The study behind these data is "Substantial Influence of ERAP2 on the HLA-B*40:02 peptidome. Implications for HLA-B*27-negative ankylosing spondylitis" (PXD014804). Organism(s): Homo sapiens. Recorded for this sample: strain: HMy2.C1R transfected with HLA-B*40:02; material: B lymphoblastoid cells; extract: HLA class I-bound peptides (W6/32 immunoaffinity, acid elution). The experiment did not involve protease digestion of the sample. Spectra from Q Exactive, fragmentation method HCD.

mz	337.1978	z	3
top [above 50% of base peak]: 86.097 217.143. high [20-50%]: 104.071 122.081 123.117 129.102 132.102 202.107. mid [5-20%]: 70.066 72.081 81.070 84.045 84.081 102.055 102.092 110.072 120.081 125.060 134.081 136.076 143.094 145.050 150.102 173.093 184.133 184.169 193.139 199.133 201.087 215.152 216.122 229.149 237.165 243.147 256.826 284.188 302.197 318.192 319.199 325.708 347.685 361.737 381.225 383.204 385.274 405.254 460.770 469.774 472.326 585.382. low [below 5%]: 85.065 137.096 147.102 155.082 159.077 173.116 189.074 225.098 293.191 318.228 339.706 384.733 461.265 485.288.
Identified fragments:
y(1) 132.10
y(4) 472.33
y(6)(2+) 361.74
y(7)(2+) 405.25
y(8)(2+) 469.77
b(2) 201.09
b(6)(2+) 347.69
b(7)(2+) 383.20
y(8)-H2O(2+) 460.77
y(8)-NH3(2+) 461.27
a(2) 173.09
immonium E-H2O 84.05
immonium L/I 86.10
immonium E 102.06
immonium H 110.07
Sequence: AESHLRAIL
Chance of being right: 99%
Other candidates: n/a
PTMs: none; Molecular formula: C44H76N14O13; Calculated monoisotopic mass: 1008.5716 Da; Precursor mass error: -0.1 ppm; Backbone bonds with an ion: 7 of 8; Source protein: PWWP domain-containing DNA repair factor 3A (PWWP3A, Q2TAK8); Residues: 585-593